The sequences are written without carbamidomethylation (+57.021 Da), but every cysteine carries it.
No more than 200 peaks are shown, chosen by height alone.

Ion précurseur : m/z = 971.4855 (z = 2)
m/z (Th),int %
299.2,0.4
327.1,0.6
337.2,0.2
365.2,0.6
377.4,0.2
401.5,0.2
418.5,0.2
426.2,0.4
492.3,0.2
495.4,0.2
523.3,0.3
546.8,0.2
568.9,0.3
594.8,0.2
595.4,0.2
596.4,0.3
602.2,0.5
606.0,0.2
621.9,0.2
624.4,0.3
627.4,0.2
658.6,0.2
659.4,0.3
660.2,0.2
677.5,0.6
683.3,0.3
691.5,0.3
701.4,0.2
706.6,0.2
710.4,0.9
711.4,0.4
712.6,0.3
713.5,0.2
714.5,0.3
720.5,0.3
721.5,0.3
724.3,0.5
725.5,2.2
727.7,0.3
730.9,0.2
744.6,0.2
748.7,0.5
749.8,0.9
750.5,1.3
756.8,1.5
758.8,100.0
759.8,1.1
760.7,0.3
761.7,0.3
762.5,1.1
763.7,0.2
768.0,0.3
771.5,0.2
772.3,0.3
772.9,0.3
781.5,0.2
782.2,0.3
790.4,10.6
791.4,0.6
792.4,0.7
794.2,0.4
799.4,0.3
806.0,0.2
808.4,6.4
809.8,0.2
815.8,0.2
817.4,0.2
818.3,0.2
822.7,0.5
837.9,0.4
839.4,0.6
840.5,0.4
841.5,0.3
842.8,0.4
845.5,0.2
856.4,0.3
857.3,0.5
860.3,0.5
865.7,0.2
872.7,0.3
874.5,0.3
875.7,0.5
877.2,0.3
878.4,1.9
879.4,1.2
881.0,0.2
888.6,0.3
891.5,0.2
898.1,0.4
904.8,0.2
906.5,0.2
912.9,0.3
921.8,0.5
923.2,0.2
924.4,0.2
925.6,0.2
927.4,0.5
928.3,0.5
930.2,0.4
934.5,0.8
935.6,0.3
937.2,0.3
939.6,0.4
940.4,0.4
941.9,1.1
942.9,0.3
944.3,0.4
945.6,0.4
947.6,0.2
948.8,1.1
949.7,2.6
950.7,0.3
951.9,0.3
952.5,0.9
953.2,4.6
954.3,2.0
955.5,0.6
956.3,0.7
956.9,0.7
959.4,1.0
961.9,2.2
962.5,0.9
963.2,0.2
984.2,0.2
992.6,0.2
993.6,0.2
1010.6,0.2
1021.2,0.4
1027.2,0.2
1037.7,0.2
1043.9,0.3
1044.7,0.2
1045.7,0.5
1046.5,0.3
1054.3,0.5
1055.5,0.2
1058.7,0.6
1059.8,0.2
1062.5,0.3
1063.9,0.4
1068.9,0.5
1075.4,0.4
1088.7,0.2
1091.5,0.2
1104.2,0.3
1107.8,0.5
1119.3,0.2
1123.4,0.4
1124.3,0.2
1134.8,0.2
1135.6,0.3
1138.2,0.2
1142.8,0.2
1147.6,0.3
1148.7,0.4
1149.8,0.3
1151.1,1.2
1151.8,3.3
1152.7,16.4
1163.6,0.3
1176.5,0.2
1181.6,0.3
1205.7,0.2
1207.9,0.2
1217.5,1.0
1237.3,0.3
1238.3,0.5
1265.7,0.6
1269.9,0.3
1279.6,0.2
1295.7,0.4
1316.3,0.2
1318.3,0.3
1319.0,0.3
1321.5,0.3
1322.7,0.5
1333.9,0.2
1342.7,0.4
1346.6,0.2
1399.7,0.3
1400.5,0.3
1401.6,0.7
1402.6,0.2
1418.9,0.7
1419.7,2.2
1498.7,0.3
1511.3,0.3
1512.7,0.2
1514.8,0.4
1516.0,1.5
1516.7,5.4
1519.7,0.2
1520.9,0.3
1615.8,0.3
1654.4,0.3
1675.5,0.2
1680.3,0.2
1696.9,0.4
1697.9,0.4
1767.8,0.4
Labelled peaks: 725.5 -> y6, 758.8 -> y14++, 790.4 -> b7, 791.4 -> b7 13C, 808.4 -> y15++, 1152.7 -> y10, 1419.7 -> y13, 1516.7 -> y14
Peptide call: YYVPPGIPTNDTSNLER[Label:13C(6)]
Conf.: high, 90%
Calculated monoisotopic mass: 1940.9575 Da | Error: -0.6 ppm | Matched intensity: 62% | Bond coverage: 5 of 16 | Source protein: Myosin tail region-interacting protein MTI1 (BBC1, P47068) | Protein's organism: Saccharomyces cerevisiae | Order not shown by the fragments: P5-I7, P8-D11, T12-R17

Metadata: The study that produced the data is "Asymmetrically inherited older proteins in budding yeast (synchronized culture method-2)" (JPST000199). Species of origin: Saccharomyces cerevisiae. Sample conditions: run type: fraction series; material: daughter cells; time: one synchronized cell cycle from virgin G1 cells; fraction: 4. enzyme=trypsin. Spectra were acquired on LTQ Orbitrap. Expect fragment mass errors of up to 0.5 m/z.